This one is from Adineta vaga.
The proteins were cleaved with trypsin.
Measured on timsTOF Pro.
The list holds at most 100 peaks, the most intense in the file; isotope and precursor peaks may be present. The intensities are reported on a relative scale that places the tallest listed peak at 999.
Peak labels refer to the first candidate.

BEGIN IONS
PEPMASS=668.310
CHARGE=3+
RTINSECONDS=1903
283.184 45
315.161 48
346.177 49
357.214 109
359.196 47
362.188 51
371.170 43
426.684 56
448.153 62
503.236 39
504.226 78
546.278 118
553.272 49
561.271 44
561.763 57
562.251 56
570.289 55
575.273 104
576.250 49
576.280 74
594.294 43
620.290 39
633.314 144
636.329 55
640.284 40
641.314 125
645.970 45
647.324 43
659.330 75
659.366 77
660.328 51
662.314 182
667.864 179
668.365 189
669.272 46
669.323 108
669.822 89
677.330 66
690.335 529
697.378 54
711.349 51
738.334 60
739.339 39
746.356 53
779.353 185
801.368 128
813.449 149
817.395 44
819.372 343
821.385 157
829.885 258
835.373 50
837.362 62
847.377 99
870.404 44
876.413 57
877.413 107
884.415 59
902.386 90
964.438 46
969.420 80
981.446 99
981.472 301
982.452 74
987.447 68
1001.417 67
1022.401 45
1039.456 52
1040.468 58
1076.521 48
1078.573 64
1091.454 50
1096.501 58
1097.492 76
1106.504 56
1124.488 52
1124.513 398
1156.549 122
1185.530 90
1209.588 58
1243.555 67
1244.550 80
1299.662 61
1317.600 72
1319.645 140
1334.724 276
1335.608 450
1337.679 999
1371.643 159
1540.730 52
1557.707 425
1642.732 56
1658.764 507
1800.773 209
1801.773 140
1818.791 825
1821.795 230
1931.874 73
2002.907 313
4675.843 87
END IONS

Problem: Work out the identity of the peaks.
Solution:
mz,ion
546.278,y4
633.314,y5
690.335,y6
819.372,y7
1039.456,y9
1243.555,y11
1371.643,y12
1557.707,y14
779.353,y14²⁺
1658.764,y15
829.885,y15²⁺
1818.791,y16
1931.874,y17
503.236,b5
817.395,b8
801.368,y7-H2O
964.438,y8-H2O
677.330,y12-H2O²⁺
821.385,y15-NH3²⁺
1800.773,y16-H2O
837.362,b16-H2O²⁺
662.314,parent-H2O³⁺
2002.907,parent
448.153,internal-C(+57.02)TGE
1040.468,y9+i
1244.550,y11+i
1801.773,y16-H2O+i

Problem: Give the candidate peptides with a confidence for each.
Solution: {"ALC(+57.02)TGEKGFGYEGSSFHR": "secure"}

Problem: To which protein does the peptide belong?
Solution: Peptidyl-prolyl cis-trans isomerase (IZO911_LOCUS1408, A0A818T1U8, Adineta steineri), residues 37 to 54 (not unique: other genes encoding it, 2).

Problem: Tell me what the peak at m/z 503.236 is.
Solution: That peak, m/z 503.236, is b5: the first 5 residues (ALCTG), charge 1+.

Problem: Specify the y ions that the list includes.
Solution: y4, y5, y6, y7, y9, y11, y12, y14, y15, y16 and y17.

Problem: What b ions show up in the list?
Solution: b5 and b8.